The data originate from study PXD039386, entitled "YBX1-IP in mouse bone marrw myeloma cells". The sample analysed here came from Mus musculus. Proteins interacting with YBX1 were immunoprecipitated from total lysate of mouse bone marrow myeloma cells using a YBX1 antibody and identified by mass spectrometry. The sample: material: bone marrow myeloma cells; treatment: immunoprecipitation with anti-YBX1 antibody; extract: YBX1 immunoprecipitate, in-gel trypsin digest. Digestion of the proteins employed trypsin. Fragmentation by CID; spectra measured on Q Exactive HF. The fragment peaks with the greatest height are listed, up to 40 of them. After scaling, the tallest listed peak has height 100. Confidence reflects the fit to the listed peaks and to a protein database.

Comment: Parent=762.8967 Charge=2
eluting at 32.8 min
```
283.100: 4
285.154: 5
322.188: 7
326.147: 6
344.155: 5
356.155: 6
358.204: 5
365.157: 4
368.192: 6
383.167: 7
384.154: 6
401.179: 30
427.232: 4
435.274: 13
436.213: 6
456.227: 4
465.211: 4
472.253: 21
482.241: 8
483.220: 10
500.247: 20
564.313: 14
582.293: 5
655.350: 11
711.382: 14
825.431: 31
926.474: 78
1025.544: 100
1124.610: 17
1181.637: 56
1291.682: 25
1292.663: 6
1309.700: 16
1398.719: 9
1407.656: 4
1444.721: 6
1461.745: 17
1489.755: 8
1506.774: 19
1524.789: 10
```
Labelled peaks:
1025.544  y8
926.474  y7
1181.637  y10
825.431  y6
401.179  b4
1291.682  y11-H2O
472.253  a5
500.247  b5
1124.610  y9
1309.700  y11
564.313  y4
711.382  y5
435.274  y3
655.350  y11^2
483.220  b5-NH3
1524.789  precursor
482.241  b5-H2O
322.188  y2
383.167  b4-H2O
384.154  b4-NH3
1292.663  y11-NH3
326.147  b3-H2O
582.293  b6-NH3
285.154  QGV internal
344.155  b3
Top hit: (+57.02)-GTQGVVTNFEIFR 0.60
Observed mass: 1523.779 Da